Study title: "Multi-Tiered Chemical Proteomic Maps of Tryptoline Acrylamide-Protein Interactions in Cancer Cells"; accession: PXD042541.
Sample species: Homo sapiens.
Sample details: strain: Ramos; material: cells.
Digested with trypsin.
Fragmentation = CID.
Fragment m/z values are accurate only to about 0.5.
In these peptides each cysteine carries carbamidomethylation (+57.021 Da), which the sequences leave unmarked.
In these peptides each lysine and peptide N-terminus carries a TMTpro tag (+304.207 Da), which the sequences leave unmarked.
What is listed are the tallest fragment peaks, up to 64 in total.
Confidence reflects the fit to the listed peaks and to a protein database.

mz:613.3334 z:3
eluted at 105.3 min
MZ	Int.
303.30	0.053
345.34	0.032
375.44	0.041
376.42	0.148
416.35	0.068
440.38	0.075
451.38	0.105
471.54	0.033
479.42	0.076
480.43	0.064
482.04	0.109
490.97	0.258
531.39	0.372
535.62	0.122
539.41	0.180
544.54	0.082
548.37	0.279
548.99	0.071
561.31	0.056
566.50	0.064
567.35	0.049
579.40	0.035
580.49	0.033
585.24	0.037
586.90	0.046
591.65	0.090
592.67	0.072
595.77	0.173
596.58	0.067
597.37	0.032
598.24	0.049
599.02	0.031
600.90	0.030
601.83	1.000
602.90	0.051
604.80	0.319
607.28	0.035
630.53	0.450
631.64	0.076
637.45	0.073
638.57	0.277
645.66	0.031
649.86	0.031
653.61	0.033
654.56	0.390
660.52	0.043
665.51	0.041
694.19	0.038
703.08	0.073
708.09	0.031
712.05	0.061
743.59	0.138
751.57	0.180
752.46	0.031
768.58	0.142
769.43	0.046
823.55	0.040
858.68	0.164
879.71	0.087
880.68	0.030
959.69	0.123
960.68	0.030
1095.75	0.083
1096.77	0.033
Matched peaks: 303.30 y2 +QR, 416.35 y3 +L, 531.39 y4 +D, 630.53 y5 +V, 743.59 y6 +I, 858.68 y7 +D, 959.69 y8 +T, 544.54 y9++ +Q, 600.90 y10++ +L, 638.57 b3 +MMA, 751.57 b4 +L, 376.42 b4++, 879.71 b5 +Q, 490.97 b6++ +T, 1095.75 b7 +D, 548.37 b7++, 604.80 b8++ +I, 654.56 b9++ +V, 712.05 b10++ +D, 768.58 b11++ +L, 535.62 y9-H2O++, 482.04 b6-H2O++, 539.41 a2 or b7-H2O++, 631.64 y5 isotope, 752.46 b4 isotope, 880.68 b5 isotope, 960.68 y8 isotope, 1096.77 b7 isotope
Suggested sequence: MMALQTDIVDLQR 99%
Modifications: only the fixed ones
Monoisotopic mass: 1836.9762 Da
Precursor mass error: +1.2 ppm
Matched intensity: 60%
Bond coverage: 9 of 12
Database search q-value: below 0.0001
Protein's organism: Homo sapiens
Neutral mass: 1836.978 Da
Order taken from the database: M1-A3, Q12-R13